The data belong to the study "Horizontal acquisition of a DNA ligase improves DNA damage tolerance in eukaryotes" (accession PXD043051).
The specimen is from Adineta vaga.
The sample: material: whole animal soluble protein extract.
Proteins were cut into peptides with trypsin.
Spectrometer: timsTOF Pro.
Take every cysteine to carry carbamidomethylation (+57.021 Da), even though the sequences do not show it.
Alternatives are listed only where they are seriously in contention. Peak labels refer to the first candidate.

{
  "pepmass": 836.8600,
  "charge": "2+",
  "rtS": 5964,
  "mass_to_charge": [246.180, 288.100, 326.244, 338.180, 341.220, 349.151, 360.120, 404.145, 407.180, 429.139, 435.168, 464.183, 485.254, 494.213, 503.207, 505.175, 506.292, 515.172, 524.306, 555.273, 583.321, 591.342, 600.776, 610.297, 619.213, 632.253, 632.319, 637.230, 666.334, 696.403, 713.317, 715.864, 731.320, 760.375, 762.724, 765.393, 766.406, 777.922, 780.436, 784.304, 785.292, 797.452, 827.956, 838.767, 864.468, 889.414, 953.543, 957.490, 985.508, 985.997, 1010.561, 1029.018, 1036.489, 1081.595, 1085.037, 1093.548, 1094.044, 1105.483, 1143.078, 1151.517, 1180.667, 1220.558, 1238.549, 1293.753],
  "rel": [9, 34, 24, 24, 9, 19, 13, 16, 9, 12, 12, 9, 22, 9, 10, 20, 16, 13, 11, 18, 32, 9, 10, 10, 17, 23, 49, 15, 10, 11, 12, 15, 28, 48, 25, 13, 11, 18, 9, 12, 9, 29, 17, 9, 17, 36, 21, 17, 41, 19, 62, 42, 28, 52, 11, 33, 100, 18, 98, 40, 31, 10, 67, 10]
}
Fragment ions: b2 288.100 | y2 338.180 | int. NFS 349.151 | a3 407.180 | b3 435.168 | y3 485.254 | b4-NH3 505.175 | b5-H2O 619.213 | y4 632.319 | b5 637.230 | y5 760.375 | b6 784.304 | y6 889.414 | y7 1036.489 | y8 1151.517 | y9-H2O 1220.558 | y9 1238.549
Proposed peptides:
1. (ac)-MNFSDFEQFFYR - 0.99
Modified residues: acetylation on the N-terminus
Chemical formula: C79H101N17O22S
Calculated mass: 1671.7028 Da
Intensity explained: 31%
Measured neutral mass: 1671.705 Da
Order not shown by the fragments: M1-N2, Y11-R12
Probably co-isolated: IIVESSNDVCTIVAGGVTLHEAVK/3 at m/z 837.78, with y2 246.180 | b3 326.244 | y5 583.321 | y6 696.403 | y7 797.452 | y9 953.543 | b9 957.490 | y10 1010.561 | y11 1081.595 | y12 1180.667 | y13 1293.753